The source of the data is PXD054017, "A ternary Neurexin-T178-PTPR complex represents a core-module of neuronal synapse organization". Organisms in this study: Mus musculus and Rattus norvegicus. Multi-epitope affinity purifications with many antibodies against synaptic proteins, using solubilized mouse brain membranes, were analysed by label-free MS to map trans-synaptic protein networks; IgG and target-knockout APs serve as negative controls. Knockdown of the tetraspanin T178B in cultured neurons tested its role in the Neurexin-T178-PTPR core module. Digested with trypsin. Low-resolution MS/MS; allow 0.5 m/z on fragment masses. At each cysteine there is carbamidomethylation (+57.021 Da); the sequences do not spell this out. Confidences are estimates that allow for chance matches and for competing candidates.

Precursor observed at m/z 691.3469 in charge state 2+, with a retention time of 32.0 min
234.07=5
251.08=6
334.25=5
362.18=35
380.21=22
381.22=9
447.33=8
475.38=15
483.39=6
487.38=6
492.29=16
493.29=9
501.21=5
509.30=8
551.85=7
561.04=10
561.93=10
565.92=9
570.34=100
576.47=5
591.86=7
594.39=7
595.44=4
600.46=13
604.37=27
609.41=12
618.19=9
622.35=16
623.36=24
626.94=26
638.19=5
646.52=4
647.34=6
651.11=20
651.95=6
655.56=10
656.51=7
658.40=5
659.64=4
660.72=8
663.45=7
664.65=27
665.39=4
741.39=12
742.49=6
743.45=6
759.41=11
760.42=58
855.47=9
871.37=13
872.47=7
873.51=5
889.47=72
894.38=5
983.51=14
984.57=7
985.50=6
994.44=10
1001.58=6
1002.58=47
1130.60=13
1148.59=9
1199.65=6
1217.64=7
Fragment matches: 234.07 y_2, 381.22 y_3, 509.30 y_4, 623.36 y_5, 760.42 y_6, 889.47 y_7, 1002.58 y_8, 570.34 y_9^2, 626.94 y_10^2, 380.21 b_3, 493.29 b_4, 622.35 b_5, 759.41 b_6, 1001.58 b_8, 1148.59 b_9, 492.29 y_4-17, 871.37 y_7-18, 362.18 b_3-18, 475.38 b_4-18, 604.37 b_5-18, 741.39 b_6-18, 855.47 b_7-18, 983.51 b_8-18, 1130.60 b_9-18, 1217.64 b_10-18, 594.39 a_5
Interpretation: ELHLEHNQFSK, 0.99
Modifications: none; Molecular formula: C61H92N18O19; Calculated mass: 1380.6786 Da; Error: +0.5 ppm; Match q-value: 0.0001; Order taken from the database: S10-K11